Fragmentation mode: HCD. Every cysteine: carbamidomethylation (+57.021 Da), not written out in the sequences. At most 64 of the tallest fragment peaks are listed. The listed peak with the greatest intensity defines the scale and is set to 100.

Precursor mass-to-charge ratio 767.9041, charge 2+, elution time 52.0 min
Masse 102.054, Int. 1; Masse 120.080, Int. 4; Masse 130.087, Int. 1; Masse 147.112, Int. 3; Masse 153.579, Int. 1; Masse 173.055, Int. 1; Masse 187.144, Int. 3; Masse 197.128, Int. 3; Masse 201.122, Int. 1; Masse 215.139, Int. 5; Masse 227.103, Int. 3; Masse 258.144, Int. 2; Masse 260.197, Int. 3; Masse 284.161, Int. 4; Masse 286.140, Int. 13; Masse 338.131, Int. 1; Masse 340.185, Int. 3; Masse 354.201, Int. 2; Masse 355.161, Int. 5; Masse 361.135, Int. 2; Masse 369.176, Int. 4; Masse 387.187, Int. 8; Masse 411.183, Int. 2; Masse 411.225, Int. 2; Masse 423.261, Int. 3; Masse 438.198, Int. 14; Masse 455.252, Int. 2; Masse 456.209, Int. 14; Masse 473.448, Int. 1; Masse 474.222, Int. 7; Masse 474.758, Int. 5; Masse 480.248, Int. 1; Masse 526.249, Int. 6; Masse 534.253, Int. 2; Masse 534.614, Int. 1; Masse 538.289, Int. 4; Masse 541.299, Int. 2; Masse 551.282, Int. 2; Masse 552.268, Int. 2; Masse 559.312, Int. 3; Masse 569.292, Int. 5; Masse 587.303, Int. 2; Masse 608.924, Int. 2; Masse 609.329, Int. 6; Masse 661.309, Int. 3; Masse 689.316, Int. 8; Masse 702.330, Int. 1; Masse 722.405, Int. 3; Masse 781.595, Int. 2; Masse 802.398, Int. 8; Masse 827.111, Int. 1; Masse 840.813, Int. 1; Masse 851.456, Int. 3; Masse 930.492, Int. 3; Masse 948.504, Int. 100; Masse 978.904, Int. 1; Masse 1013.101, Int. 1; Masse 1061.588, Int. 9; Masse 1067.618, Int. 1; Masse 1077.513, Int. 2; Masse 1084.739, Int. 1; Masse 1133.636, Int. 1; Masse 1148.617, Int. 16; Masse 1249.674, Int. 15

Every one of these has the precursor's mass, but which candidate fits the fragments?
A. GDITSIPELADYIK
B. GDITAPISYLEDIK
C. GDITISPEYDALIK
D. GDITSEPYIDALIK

A, i.e. GDITSIPELADYIK.

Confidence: 0.99
Annotated peaks: [(147.11, "y1"), (260.20, "y2"), (423.26, "y3"), (538.29, "y4"), (609.33, "y5"), (722.41, "y6"), (851.46, "y7"), (948.50, "y8"), (474.76, "y8++"), (1061.59, "y9"), (1148.62, "y10"), (1249.67, "y11"), (173.06, "b2"), (286.14, "b3"), (387.19, "b4"), (474.22, "b5"), (587.30, "b6"), (130.09, "y1-NH3"), (930.49, "y8-H2O"), (369.18, "b4-H2O"), (456.21, "b5-H2O"), (569.29, "b6-H2O"), (258.14, "a3"), (559.31, "a6"), (187.14, "int IT-CO"), (197.13, "int IT-H2O"), (201.12, "int SI"), (215.14, "int IT"), (227.10, "int PE"), (340.19, "int IPE"), (411.23, "int PELA"), (526.25, "int PELAD"), (689.32, "int PELADY"), (102.05, "E immonium")]